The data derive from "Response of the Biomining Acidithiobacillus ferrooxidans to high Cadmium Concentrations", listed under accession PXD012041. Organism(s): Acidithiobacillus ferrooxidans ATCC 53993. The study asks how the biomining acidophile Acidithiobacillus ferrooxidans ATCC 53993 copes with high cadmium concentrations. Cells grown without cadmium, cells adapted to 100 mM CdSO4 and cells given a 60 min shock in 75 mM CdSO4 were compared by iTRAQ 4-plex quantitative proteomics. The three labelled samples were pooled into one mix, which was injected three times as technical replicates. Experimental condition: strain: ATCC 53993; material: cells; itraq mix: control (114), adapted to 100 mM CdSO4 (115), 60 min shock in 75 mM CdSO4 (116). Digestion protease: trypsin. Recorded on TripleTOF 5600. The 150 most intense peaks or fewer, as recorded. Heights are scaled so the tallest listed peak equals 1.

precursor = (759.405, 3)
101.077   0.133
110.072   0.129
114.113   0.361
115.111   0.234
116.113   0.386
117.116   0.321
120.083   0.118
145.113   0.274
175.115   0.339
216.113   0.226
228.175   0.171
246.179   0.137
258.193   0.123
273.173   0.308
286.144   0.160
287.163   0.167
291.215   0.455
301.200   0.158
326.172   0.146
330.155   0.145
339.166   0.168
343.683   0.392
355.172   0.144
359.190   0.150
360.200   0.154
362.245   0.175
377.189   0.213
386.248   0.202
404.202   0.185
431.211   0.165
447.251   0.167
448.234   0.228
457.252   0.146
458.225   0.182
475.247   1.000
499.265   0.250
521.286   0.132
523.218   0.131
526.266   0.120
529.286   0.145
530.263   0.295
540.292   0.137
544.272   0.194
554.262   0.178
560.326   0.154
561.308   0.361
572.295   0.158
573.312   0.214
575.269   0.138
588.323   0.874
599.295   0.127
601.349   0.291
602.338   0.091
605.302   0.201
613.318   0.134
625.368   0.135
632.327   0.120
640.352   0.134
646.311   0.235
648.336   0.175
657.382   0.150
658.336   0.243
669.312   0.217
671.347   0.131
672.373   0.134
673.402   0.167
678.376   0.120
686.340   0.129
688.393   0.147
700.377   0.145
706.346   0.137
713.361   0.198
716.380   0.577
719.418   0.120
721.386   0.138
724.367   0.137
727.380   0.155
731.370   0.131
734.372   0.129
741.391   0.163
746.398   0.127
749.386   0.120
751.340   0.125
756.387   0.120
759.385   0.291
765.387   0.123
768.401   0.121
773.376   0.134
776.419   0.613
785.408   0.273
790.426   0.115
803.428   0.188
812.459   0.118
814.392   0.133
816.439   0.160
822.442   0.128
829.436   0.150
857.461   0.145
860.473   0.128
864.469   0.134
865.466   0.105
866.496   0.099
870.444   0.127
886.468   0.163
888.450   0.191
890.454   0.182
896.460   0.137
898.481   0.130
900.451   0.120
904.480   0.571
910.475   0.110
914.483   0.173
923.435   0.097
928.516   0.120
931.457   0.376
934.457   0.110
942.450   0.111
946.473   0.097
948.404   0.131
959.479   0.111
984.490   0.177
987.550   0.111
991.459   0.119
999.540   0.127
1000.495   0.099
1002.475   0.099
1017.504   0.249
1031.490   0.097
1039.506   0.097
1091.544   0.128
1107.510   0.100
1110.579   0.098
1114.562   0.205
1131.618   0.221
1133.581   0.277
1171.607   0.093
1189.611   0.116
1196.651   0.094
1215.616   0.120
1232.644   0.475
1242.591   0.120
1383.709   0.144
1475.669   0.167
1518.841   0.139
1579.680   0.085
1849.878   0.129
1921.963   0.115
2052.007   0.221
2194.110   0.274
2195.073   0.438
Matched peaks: 175.115 y1 +R; 776.419 y7; 904.480 y8 +Q; 1131.618 y10 +NL; 1232.644 y11 +T; 273.173 b1 +(itraq4)-Q; 404.202 b2 +M; 475.247 b3 +A; 588.323 b4 +L; 716.380 b5 +Q; 803.428 b6 +S; 931.457 b7 +Q; 216.113 y4-NH3 2+; 672.373 y6-NH3; 886.468 y8-H2O; 999.540 y9-H2O; 1114.562 y10-NH3; 1215.616 y11-NH3; 458.225 b3-NH3; 785.408 b6-H2O; 447.251 a3; 688.393 a5; 114.113 tag reporter; 115.111 tag reporter; 116.113 tag reporter; 117.116 tag reporter
First choice: (itraq4)-QMALQSQITNLQSQIATTR - very high
Modifications: an iTRAQ 4-plex tag on the N-terminus; Formula: C92[13C]3H166N29[15N]O32S; Theoretical neutral mass: 2275.2076 Da; Share of listed intensity explained: 31%; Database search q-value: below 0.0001; Source protein: DUF4398 domain-containing protein (DN052_11025, A0A2W1K2F9); Organism: Acidithiobacillus ferrooxidans; Neutral mass: 2275.193 Da; Stretches of unproven order: N10-L11, S13-T18